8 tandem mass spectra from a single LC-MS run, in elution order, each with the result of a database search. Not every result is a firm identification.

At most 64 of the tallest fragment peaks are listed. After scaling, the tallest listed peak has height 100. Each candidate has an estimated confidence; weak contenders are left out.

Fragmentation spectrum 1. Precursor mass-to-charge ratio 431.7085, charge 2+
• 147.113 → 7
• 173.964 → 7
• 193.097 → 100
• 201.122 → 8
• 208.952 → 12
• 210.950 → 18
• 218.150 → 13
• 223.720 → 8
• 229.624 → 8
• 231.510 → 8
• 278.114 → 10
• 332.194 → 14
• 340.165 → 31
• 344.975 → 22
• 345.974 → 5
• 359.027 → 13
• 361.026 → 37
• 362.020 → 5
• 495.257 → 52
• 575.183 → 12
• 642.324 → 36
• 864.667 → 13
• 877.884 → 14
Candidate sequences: unassigned

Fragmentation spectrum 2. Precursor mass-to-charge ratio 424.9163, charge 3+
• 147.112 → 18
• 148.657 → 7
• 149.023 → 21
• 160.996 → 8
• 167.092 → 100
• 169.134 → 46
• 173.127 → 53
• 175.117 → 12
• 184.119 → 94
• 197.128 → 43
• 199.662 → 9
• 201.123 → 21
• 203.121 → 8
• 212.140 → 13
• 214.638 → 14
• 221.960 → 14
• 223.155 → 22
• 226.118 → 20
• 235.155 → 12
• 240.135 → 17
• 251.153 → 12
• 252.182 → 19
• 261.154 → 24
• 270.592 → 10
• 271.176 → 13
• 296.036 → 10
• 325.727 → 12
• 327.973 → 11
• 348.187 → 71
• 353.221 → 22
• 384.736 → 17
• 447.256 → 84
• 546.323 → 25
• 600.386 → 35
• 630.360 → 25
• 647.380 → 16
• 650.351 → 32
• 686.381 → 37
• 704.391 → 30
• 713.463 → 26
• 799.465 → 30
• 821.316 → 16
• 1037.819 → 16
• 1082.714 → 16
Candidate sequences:
- MKPVIGTVVSNK (almost certain)
Share of listed intensity explained: 28% | Cleavages seen: 6 of 11
Annotated peaks: 147.112 -> y1, 261.154 -> y2, 348.187 -> y3, 447.256 -> y4, 546.323 -> y5, 686.381 -> y7-H2O, 704.391 -> y7, 799.465 -> y8-H2O

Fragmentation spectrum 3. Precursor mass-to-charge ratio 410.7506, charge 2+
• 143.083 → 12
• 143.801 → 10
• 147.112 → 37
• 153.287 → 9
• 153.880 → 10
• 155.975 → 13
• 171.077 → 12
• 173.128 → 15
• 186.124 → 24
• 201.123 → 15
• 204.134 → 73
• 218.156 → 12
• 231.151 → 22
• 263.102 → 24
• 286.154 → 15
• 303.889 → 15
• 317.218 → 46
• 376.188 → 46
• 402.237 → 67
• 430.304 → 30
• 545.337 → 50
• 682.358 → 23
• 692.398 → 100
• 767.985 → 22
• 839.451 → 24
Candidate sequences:
- KFDILGK (almost certain)
Share of listed intensity explained: 68% | Cleavages seen: 6 of 6
Annotated peaks: 147.112 -> y1, 186.124 -> y2-H2O, 204.134 -> y2, 263.102 -> FD internal, 317.218 -> y3, 376.188 -> FDI internal, 402.237 -> p-NH3^2, 430.304 -> y4, 545.337 -> y5, 692.398 -> y6

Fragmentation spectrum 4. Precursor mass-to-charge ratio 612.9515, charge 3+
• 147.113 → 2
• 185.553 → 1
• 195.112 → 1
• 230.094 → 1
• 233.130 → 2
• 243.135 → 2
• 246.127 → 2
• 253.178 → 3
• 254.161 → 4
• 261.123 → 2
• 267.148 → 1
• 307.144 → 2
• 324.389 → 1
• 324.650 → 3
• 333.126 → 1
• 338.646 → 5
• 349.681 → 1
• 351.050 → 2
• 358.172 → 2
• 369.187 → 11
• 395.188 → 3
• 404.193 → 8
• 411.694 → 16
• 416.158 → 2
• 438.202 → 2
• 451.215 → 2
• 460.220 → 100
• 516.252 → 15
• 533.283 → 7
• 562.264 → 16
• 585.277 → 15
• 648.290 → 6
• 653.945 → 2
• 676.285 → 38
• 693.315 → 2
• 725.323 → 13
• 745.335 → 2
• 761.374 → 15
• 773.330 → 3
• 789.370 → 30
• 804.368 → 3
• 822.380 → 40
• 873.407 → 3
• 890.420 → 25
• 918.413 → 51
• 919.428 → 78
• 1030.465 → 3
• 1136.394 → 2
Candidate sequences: none found

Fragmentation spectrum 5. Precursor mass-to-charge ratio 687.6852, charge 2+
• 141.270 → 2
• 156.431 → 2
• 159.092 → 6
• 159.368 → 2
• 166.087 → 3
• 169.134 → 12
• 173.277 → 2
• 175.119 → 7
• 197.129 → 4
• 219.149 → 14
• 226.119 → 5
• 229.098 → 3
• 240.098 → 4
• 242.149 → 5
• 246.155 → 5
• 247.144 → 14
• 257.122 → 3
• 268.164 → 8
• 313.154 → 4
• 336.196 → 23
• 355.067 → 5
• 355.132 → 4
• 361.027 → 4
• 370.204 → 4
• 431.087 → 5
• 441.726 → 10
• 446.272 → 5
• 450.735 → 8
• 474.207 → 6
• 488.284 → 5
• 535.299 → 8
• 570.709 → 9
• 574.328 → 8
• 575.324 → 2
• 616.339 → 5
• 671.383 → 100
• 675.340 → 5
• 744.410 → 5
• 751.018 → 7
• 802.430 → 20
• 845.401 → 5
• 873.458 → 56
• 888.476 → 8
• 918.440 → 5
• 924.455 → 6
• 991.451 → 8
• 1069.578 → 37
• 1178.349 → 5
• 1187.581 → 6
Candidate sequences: unknown

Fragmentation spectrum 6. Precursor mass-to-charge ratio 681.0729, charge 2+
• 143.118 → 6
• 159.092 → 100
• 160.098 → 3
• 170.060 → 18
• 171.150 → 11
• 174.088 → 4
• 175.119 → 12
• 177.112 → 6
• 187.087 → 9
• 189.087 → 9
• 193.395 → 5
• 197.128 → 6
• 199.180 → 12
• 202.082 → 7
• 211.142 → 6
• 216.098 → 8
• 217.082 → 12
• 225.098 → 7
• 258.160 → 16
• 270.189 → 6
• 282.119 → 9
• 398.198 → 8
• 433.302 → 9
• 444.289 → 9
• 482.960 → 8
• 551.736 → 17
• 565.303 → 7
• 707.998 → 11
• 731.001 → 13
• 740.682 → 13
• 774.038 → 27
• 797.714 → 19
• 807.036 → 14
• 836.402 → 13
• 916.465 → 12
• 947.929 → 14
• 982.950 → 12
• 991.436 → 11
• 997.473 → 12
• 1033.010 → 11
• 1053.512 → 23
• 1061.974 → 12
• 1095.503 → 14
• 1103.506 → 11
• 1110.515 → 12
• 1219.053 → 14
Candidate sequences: no peptide assigned

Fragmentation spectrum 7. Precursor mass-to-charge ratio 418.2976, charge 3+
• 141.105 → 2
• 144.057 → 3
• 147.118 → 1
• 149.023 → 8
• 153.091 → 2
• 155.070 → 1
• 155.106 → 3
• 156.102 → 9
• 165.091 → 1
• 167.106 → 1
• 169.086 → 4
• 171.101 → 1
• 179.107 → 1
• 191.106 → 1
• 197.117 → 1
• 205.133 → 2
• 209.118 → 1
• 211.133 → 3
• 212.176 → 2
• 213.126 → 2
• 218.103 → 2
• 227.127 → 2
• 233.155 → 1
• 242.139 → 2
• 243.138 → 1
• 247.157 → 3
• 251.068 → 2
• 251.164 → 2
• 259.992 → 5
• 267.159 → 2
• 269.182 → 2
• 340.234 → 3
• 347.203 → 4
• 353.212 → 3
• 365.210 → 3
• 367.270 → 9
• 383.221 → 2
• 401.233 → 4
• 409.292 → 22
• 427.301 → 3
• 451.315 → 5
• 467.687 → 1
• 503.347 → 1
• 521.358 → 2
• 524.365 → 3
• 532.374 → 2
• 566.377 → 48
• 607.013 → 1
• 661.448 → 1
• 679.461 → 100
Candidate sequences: unassigned

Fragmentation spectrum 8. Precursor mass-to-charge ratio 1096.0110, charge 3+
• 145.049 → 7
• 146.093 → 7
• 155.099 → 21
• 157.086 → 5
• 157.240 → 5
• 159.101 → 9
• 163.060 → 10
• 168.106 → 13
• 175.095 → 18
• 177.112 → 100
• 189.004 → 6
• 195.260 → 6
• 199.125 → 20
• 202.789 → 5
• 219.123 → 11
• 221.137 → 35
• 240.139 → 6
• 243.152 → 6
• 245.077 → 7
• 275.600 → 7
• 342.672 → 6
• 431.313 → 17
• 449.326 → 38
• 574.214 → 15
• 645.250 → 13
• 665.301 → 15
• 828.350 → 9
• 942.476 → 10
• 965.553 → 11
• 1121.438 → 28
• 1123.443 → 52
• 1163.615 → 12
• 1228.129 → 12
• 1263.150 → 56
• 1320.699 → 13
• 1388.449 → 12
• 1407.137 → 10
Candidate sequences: unknown

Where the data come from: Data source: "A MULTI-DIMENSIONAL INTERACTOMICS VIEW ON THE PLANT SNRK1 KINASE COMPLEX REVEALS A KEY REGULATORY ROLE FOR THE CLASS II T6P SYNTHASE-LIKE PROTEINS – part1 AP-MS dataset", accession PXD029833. The sample under study is from Arabidopsis thaliana. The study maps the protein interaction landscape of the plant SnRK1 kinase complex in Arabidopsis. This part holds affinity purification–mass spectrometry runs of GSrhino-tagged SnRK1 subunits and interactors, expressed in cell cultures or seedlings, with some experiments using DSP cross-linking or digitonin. enzyme=trypsin.